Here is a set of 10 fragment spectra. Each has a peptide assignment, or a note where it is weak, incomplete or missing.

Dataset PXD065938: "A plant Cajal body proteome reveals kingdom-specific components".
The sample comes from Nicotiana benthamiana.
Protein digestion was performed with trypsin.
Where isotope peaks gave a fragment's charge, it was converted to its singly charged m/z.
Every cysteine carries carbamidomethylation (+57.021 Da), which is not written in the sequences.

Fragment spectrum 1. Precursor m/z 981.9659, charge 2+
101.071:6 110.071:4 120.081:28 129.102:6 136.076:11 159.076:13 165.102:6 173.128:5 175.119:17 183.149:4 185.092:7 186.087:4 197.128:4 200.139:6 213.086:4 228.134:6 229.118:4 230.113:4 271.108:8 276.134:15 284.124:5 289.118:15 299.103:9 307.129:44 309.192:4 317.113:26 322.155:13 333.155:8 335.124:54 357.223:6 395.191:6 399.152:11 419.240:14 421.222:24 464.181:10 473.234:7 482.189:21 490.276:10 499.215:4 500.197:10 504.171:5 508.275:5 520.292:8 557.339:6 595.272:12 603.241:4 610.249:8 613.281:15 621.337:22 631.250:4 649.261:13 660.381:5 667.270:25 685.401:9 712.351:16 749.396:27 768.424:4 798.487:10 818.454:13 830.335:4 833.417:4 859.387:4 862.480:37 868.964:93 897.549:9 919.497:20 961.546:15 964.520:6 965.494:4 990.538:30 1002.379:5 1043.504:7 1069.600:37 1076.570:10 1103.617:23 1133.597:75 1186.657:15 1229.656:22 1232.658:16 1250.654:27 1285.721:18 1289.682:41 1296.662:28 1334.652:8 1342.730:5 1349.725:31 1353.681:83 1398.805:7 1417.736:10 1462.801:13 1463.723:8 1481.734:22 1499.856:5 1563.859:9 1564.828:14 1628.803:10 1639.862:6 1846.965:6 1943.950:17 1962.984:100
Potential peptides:
* [Acetyl]-EYFQGYGDVLQTVVM[Oxidation]R, favoured
Explained peaks: 101.071 is imm. Q; 120.081 is imm. F; 136.076 is imm. Y; 175.119 is y1; 186.087 is internal QG; 230.113 is internal QT; 276.134 is internal FQ; 307.129 is a2; 317.113 is b2-18; 322.155 is y2; 333.155 is internal FQG; 335.124 is b2; 357.223 is y3-64; 421.222 is y3; 464.181 is b3-18; 482.189 is b3; 520.292 is y4; 557.339 is y5-64; 610.249 is b4; 621.337 is y5; 649.261 is b5-18; 667.270 is b5; 685.401 is y6-64; 749.396 is y6; 798.487 is y7-64; 830.335 is b6; 862.480 is y7; 897.549 is y8-64; 961.546 is y8; 1002.379 is b8; 1069.600 is y10-64; 1076.570 is y9; 1133.597 is y10; 1232.658 is y11-64; 1289.682 is y12-64; 1296.662 is y11; 1353.681 is y12; 1417.736 is y13-64; 1463.723 is y13-18; 1481.734 is y13; 1628.803 is y14

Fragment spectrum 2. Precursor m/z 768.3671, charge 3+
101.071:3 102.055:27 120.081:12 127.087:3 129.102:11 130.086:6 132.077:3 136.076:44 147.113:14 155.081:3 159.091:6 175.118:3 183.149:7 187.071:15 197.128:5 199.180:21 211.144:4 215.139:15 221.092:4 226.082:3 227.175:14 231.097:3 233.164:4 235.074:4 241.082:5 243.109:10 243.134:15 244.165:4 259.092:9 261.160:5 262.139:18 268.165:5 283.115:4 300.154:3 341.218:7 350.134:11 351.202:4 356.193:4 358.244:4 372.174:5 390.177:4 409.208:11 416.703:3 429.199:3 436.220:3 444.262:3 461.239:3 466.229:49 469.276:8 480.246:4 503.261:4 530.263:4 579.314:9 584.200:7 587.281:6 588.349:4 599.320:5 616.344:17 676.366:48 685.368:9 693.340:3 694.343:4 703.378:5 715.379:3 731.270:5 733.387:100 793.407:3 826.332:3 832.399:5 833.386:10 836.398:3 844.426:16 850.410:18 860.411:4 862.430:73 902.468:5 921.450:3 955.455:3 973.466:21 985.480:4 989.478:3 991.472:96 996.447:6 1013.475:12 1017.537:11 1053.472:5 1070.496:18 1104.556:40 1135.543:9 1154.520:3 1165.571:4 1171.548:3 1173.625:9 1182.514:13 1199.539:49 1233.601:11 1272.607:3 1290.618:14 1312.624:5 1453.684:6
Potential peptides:
* LLNQFSM[Oxidation]YGEIEEGPLGFDK, favoured
Explained peaks: 101.071 is imm. Q; 102.055 is imm. E; 120.081 is imm. F; 127.087 is internal GP-28; 129.102 is y1-18; 130.086 is y1-17; 136.076 is imm. Y; 147.113 is y1; 155.081 is internal GP; 183.149 is internal PL-28; 187.071 is internal GE; 199.180 is a2; 211.144 is internal PL; 215.139 is internal EI-28; 221.092 is internal YG; 227.175 is b2; 231.097 is internal EE-28; 235.074 is internal SM[Oxidation]; 241.082 is internal EE-18; 243.109 is internal NQ; 243.134 is internal EI; 259.092 is internal EE; 262.139 is y2; 268.165 is internal GPL; 300.154 is internal GEI; 341.218 is b3; 350.134 is internal YGE; 356.193 is internal LNQ; 372.174 is internal EIE; 390.177 is internal NQF; 409.208 is y3; 429.199 is internal GEIE; 466.229 is y4; 469.276 is b4; 503.261 is internal LNQF; 530.263 is internal PLGFD; 579.314 is y5; 588.349 is a5; 599.320 is b5-17; 616.344 is b5; 676.366 is y6; 685.368 is b6-18; 703.378 is b6; 715.379 is y7-18; 733.387 is y7; 832.399 is b7-18; 833.386 is b7-17; 844.426 is y8-18; 850.410 is b7; 862.430 is y8; 973.466 is y9-18; 985.480 is a8; 991.472 is y9; 996.447 is b8-17; 1013.475 is b8; 1053.472 is b9-17; 1070.496 is b9; 1104.556 is y10; 1135.543 is b10-64; 1171.548 is a10; 1182.514 is b10-17; 1199.539 is b10; 1233.601 is y11; 1272.607 is y12-18; 1290.618 is y12; 1312.624 is b11; 1453.684 is y13

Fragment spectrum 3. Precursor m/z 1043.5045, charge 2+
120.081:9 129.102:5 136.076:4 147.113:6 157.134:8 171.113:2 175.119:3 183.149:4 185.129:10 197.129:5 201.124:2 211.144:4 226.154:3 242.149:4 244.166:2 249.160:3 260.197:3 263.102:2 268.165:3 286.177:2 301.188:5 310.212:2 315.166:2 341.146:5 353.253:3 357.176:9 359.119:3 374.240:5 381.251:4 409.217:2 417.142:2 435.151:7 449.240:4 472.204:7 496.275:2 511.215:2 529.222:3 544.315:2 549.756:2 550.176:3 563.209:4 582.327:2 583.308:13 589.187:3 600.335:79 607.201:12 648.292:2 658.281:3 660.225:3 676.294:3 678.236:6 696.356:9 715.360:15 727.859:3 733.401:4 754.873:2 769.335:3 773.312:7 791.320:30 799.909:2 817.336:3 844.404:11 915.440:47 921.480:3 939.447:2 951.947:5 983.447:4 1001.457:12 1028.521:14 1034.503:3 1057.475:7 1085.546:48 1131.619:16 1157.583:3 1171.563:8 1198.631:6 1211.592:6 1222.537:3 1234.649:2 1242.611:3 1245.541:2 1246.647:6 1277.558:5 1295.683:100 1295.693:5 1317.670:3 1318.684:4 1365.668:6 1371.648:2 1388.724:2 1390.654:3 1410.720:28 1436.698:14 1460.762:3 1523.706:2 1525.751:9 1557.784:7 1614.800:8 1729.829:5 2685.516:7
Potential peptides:
* LAGDN[Deamidated]GFDPLGLAEDPENLK, secure
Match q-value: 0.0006; Order not fixed by the main ion series: L1-A2, P16-E17
Explained peaks: 120.081 is imm. F; 129.102 is y1-18; 147.113 is y1; 157.134 is a2; 171.113 is internal LG; 183.149 is internal PL-28; 185.129 is b2; 211.144 is internal PL; 242.149 is b3; 260.197 is y2; 263.102 is internal FD; 268.165 is internal PLG; 341.146 is internal PEN; 357.176 is b4; 359.119 is internal AGDN[Deamidated]; 374.240 is y3; 381.251 is internal PLGL; 435.151 is internal DN[Deamidated]GF; 472.204 is b5; 511.215 is b6-18; 529.222 is b6; 582.327 is y5-18; 583.308 is y5-17; 600.335 is y5; 658.281 is b7-18; 676.294 is b7; 715.360 is y6; 773.312 is b8-18; 791.320 is b8; 844.404 is y7; 915.440 is y8; 983.447 is b10-18; 1001.457 is b10; 1028.521 is y9; 1034.503 is prec-18^2; 1085.546 is y10; 1171.563 is b12; 1198.631 is y11; 1242.611 is b13; 1295.683 is y12; 1371.648 is b14; 1410.720 is y13; 1557.784 is y14; 1614.800 is y15; 1729.829 is y16

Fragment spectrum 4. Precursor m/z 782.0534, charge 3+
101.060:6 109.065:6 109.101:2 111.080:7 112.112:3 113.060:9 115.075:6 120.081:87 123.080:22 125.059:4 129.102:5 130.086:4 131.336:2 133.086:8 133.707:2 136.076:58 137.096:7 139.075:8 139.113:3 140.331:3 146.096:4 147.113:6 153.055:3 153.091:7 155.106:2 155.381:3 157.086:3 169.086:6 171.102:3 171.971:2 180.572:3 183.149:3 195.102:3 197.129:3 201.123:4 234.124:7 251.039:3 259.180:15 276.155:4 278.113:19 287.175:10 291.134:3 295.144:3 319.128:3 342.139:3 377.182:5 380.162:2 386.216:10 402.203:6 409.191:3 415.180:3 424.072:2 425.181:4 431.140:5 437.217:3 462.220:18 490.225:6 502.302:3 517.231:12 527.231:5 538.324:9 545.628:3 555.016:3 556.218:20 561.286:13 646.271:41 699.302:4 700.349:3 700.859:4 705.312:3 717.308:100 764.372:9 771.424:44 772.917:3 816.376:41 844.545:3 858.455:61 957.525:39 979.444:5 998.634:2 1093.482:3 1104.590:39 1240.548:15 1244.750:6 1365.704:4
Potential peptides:
* [Delta:H(2)C(2)]-IFDDEAVYNFFVSPIVGEEK, probable
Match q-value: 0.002; Protein match: ATP synthase delta chain, chloroplastic (LOC104229705, A0A1U7X2J7); Order not fixed by the main ion series: I1-F2, P14-I15, G17-E18
Explained peaks: 112.112 is a1; 120.081 is imm. F; 129.102 is y1-18; 130.086 is y1-17; 136.076 is imm. Y; 147.113 is y1; 259.180 is a2; 276.155 is y2; 278.113 is internal YN; 287.175 is b2; 295.144 is internal FF; 377.182 is internal VYN; 386.216 is y7^2; 402.203 is b3; 415.180 is internal DEAV; 425.181 is internal YNF; 431.140 is internal DDEA; 462.220 is y4; 517.231 is b4; 561.286 is y5; 646.271 is b5; 699.302 is b6-18; 717.308 is b6; 771.424 is y7; 816.376 is b7; 858.455 is y8; 957.525 is y9; 979.444 is b8; 1093.482 is b9; 1104.590 is y10; 1240.548 is b10; 1365.704 is y12

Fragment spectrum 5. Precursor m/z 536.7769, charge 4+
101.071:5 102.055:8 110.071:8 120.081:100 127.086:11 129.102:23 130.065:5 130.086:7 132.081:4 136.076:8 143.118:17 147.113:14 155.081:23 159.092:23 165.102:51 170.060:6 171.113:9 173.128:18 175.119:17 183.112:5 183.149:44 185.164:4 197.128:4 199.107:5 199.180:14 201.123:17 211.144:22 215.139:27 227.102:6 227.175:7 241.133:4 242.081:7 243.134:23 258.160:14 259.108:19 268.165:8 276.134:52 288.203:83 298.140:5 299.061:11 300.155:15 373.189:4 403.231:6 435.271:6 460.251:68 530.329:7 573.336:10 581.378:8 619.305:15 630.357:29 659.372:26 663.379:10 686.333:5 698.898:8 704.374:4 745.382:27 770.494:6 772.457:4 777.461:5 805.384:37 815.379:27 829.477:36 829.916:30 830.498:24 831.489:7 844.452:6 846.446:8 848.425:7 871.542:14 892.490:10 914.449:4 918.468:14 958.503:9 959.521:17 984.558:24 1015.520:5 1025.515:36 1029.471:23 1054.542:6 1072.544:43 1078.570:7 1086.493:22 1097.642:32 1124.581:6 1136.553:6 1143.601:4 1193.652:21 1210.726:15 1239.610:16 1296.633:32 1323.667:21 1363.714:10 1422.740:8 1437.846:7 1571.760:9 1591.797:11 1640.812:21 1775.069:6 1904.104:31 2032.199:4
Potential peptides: unknown

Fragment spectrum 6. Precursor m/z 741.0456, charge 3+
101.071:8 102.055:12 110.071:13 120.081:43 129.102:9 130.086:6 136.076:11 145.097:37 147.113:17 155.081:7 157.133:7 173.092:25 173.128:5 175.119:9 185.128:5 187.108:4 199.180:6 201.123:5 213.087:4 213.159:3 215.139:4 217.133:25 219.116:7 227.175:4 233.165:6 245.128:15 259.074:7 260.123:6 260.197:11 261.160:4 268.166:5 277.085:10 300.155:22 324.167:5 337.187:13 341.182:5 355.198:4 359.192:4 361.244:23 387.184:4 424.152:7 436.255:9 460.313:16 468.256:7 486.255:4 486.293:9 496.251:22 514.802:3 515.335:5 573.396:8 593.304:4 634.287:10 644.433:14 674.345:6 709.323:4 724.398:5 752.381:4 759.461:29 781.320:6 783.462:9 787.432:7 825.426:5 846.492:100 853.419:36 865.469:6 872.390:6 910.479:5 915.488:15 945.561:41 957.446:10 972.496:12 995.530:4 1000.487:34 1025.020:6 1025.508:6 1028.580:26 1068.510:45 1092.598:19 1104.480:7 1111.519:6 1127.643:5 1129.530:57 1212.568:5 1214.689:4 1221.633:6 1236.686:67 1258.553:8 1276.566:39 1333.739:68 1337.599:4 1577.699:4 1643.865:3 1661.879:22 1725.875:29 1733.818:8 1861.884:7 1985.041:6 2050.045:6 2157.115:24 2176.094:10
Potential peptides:
* TASVHPPYFEM[Oxidation]VSDAIVTLK, favoured
Explained peaks: 102.055 is imm. E; 110.071 is imm. H; 120.081 is imm. F; 129.102 is y1-18; 130.086 is y1-17; 136.076 is imm. Y; 145.097 is a2; 147.113 is y1; 155.081 is b2-18; 157.133 is internal AI-28; 173.092 is b2; 173.128 is internal VT-28; 185.128 is internal AI; 187.108 is internal SV; 201.123 is internal VT; 213.159 is internal IV; 215.139 is internal TL; 259.074 is internal EM[Oxidation]-18; 260.123 is b3; 260.197 is y2; 277.085 is internal EM[Oxidation]; 300.155 is internal DAI; 324.167 is internal SVH; 341.182 is b4-18; 359.192 is b4; 361.244 is y3; 387.184 is internal SDAI; 424.152 is internal FEM[Oxidation]; 460.313 is y4; 468.256 is a5; 496.251 is b5; 573.396 is y5; 593.304 is b6; 634.287 is internal PPYFE; 644.433 is y6; 759.461 is y7; 781.320 is internal PPYFEM[Oxidation]; 825.426 is a8; 846.492 is y8; 853.419 is b8; 945.561 is y9; 972.496 is y17-18^2; 1000.487 is b9; 1025.020 is y18^2; 1092.598 is y10; 1111.519 is b10-18; 1129.530 is b10; 1212.568 is b11-64; 1221.633 is y11; 1258.553 is b11-18; 1276.566 is b11; 1577.699 is b14; 1661.879 is y15-64; 1725.875 is y15; 1985.041 is y18-64

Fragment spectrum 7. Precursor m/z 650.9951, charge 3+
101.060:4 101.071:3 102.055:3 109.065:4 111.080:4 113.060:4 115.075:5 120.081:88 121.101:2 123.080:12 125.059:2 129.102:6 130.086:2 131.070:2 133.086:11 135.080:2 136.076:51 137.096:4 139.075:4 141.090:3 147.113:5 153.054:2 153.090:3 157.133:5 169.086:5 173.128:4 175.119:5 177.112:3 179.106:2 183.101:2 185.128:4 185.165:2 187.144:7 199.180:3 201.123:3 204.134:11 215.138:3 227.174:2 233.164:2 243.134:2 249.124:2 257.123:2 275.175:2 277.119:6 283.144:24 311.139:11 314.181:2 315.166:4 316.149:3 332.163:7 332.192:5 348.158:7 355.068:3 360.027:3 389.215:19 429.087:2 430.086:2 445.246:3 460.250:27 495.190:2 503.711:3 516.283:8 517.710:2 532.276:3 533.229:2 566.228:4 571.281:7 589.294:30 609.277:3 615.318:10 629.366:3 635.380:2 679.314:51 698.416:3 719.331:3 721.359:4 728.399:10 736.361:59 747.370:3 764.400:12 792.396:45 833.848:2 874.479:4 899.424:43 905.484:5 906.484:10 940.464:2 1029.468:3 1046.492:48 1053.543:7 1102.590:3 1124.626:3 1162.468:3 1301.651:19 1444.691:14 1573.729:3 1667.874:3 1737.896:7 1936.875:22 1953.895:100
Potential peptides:
* LAM[Oxidation]LAM[Dioxidation]LIFYFEAGQGK, probable
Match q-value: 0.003; Order not fixed by the main ion series: L1-A2
Explained peaks: 101.071 is imm. Q; 102.055 is imm. E; 120.081 is imm. F; 129.102 is y1-18; 130.086 is y1-17; 136.076 is imm. Y; 147.113 is y1; 157.133 is a2; 185.128 is b2; 199.180 is internal LI-28; 204.134 is y2; 227.174 is internal LI; 249.124 is internal M[Dioxidation]L-28; 257.123 is internal AGQ; 277.119 is internal M[Dioxidation]L; 283.144 is internal FY-28; 311.139 is internal FY; 314.181 is y3-18; 315.166 is y3-17; 332.163 is b3; 332.192 is y3; 348.158 is internal LAM[Dioxidation]; 389.215 is y4; 445.246 is b4; 460.250 is y5; 495.190 is internal M[Oxidation]LAM[Dioxidation]; 516.283 is b5; 571.281 is y6-18; 589.294 is y6; 615.318 is b6-64; 679.314 is b6; 719.331 is y7-17; 728.399 is b7-64; 736.361 is y7; 764.400 is a7; 792.396 is b7; 899.424 is y8; 905.484 is b8; 1029.468 is y9-17; 1046.492 is y9

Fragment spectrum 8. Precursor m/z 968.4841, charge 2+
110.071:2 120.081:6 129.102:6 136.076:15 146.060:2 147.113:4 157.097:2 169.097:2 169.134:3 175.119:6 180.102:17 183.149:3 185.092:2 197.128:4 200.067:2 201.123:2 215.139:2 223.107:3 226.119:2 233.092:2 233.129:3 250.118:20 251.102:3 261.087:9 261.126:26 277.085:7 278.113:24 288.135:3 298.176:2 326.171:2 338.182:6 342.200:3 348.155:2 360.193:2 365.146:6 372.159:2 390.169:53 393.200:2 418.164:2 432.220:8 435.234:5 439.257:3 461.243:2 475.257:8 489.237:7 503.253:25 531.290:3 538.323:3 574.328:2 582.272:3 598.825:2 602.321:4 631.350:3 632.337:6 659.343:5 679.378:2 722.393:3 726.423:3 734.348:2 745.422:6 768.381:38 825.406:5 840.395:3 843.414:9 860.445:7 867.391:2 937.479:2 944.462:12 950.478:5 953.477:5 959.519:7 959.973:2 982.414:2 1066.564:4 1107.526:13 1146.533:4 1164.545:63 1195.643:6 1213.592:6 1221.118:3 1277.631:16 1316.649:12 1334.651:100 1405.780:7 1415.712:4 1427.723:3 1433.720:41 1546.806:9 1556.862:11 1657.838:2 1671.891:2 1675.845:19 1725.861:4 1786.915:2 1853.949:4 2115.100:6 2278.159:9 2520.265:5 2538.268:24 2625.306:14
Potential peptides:
* IM[Oxidation]ELVGLGYTGW[Oxidation]FVYR, favoured
Explained peaks: 120.081 is imm. F; 129.102 is internal VG-28; 136.076 is imm. Y; 157.097 is internal VG; 175.119 is y1; 197.128 is b2-64; 233.129 is a2; 261.126 is b2; 277.085 is internal M[Oxidation]E; 326.171 is b3-64; 338.182 is y2; 342.200 is internal ELV; 372.159 is b3-18; 390.169 is b3; 439.257 is b4-64; 475.257 is a4; 489.237 is internal M[Oxidation]ELV; 503.253 is b4; 538.323 is b5-64; 574.328 is a5; 602.321 is b5; 631.350 is a6; 659.343 is b6; 843.414 is y6; 944.462 is y7; 959.973 is prec-17^2; 1107.526 is y8; 1146.533 is y9-18; 1164.545 is y9; 1277.631 is y10; 1316.649 is y11-18; 1334.651 is y11; 1415.712 is y12-18; 1433.720 is y12; 1546.806 is y13; 1657.838 is y14-18; 1675.845 is y14

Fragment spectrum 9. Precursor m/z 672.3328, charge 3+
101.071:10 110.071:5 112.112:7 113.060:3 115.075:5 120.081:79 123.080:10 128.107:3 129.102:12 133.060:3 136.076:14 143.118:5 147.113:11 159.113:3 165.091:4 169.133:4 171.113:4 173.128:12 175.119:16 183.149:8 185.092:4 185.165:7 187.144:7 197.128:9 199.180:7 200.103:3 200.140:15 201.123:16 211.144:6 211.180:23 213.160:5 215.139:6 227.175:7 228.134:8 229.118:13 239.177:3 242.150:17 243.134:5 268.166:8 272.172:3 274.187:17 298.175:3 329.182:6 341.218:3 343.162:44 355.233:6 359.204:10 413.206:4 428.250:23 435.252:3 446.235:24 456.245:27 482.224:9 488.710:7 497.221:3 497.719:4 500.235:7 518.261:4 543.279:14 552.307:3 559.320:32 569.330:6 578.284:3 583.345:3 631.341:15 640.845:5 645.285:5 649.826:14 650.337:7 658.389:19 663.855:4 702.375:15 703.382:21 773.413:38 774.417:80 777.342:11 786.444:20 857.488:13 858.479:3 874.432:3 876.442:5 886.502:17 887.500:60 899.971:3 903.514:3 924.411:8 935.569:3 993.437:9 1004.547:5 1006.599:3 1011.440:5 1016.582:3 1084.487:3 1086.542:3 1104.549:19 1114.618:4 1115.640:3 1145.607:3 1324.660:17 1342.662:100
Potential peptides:
* [Delta:H(2)C(2)]-LGTDSYNFSFAQVLSPSR, probable
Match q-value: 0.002; Order not fixed by the main ion series: L1-G2, Y6-N7, P16-S17
Explained peaks: 101.071 is imm. Q; 112.112 is a1; 120.081 is imm. F; 136.076 is imm. Y; 169.133 is a2; 175.119 is y1; 197.128 is b2; 298.175 is b3; 341.218 is internal QVL; 359.204 is y3; 413.206 is b4; 428.250 is internal QVLS; 446.235 is y4; 482.224 is b5-18; 500.235 is b5; 559.320 is y5; 645.285 is b6-18; 658.389 is y6; 777.342 is b7; 786.444 is y7; 857.488 is y8; 924.411 is b8; 993.437 is b9-18; 1004.547 is y9; 1011.440 is b9

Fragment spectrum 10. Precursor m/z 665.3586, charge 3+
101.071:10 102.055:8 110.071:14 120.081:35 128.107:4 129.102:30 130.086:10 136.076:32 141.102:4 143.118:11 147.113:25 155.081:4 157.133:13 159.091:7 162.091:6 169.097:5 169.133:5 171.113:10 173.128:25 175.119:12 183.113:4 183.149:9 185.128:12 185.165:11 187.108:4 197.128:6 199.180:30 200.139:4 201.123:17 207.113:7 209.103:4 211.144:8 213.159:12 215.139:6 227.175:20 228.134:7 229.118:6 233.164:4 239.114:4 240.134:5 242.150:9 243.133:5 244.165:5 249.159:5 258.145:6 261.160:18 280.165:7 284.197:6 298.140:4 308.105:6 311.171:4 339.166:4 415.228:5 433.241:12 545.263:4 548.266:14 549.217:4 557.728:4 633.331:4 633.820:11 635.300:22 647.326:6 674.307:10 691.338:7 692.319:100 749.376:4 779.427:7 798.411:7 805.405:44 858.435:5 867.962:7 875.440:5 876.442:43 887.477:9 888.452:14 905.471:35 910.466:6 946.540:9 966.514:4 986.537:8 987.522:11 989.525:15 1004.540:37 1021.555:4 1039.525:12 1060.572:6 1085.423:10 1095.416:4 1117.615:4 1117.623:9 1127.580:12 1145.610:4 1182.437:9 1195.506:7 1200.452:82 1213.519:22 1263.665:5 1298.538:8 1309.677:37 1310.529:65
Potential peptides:
* LLYTNSGVGVLALGSN[Deamidated]GTQK at M+1, favoured
Explained peaks: 101.071 is imm. Q; 129.102 is y1-18; 130.086 is y1-17; 136.076 is imm. Y; 143.118 is internal LG-28; 147.113 is y1; 157.133 is internal LA-28; 171.113 is internal LG; 185.128 is internal LA; 185.165 is internal VL-28; 199.180 is a2; 213.159 is internal VL; 227.175 is b2; 242.150 is internal ALG; 258.145 is y2-17; 284.197 is internal VLA; 415.228 is y4-18; 433.241 is y4; 548.266 is y5; 635.300 is y6; 674.307 is y7-18; 692.319 is y7; 749.376 is b7; 805.405 is y8; 858.435 is y9-18; 875.440 is y18-17^2; 876.442 is y9; 888.452 is b9-17; 905.471 is b9; 986.537 is b10-18; 987.522 is b10-17; 989.525 is y10; 1004.540 is b10; 1117.623 is b11; 1145.610 is y12